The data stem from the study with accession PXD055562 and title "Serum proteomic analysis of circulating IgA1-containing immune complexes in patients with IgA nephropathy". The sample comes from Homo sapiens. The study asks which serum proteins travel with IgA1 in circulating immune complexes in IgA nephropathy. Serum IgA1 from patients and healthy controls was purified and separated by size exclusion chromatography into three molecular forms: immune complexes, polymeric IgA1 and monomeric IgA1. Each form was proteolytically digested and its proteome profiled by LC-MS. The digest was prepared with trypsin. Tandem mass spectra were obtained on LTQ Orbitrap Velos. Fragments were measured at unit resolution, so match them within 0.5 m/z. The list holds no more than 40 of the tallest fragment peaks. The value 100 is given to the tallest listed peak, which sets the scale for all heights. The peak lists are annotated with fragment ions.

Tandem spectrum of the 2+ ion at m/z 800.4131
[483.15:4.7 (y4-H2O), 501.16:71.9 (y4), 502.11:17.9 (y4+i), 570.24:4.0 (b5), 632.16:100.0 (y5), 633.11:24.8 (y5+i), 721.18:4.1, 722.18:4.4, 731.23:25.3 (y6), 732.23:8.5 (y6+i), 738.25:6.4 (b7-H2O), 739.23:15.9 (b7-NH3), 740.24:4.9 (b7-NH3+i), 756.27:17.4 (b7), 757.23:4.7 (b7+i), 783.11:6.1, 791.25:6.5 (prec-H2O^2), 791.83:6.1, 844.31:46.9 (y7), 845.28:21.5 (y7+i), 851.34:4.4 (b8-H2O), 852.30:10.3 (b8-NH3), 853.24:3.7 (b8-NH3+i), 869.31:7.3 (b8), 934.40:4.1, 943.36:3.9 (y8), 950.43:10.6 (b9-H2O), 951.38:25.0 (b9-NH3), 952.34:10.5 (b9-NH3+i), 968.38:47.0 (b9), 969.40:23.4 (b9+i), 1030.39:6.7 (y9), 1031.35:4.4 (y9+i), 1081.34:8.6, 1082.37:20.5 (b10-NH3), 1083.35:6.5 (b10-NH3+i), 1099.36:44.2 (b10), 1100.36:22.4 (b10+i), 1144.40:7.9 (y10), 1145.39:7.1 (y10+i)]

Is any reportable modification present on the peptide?
No.

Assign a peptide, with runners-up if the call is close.
LNDLNSVLVMPTFH
Estimated probability: 0.99
Could also be: none close